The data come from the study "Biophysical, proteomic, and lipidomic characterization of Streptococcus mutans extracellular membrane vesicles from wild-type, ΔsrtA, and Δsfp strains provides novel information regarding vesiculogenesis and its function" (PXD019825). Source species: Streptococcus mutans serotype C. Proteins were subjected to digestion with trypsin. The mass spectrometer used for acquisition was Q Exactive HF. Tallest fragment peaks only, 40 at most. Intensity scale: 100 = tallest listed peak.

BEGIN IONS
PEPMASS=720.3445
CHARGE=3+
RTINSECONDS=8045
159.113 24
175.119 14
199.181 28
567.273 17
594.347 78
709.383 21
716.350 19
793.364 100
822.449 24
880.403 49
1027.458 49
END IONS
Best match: TNSVLGELGNFFSPEFMNR [probable]
Elemental formula: C96H143N25O30S
Theoretical neutral mass: 2158.0153 Da
Mass error: -1.7 ppm
Cleavages seen: 5 of 18
Protein: ATP-dependent Clp protease ATP-binding subunit (IGS65_005135, A0AAX1JZI0)
Matched peaks:
  175.119 y1
  567.273 y4
  793.364 y6
  880.403 y7
  1027.458 y8